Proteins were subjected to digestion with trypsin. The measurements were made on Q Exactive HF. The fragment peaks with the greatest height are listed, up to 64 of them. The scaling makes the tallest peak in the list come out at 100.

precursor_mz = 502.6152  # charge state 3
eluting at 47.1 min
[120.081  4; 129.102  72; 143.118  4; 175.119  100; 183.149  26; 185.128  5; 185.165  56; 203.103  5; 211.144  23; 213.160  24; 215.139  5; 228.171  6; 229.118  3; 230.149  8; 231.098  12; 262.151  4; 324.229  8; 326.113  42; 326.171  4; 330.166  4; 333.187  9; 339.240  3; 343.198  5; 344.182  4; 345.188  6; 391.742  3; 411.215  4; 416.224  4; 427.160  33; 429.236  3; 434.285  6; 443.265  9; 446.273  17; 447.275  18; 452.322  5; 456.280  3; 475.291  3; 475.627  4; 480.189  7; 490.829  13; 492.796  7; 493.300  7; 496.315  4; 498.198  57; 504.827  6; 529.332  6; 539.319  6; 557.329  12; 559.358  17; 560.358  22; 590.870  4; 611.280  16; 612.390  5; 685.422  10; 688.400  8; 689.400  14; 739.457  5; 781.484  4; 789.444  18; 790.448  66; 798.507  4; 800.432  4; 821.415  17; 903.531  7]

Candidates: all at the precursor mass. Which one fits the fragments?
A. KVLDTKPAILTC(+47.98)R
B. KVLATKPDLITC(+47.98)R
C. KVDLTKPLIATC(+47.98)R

C

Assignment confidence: 0.90
Fragment assignments: y1 = 175.119, y2 = 326.113, y3 = 427.160, y4 = 498.198, y5 = 611.280, y7 = 821.415, y7^2+ = 411.215, b2 = 228.171, b3 = 343.198, b4 = 456.280, b5 = 557.329, b6 = 685.422, b7^2+ = 391.742, b9^2+ = 504.827, b11^2+ = 590.870, y4-H2O = 480.189, b2-NH3 = 211.144, b3-NH3 = 326.171, b5-H2O = 539.319, b9-NH3^2+ = 496.315, a5 = 529.332, int IA = 185.128, int LT = 215.139, int DL = 229.118, int TK = 230.149, int PLI = 324.229, int DLT = 330.166, int KPL = 339.240, int VDLT = 429.236, int KPLI = 452.322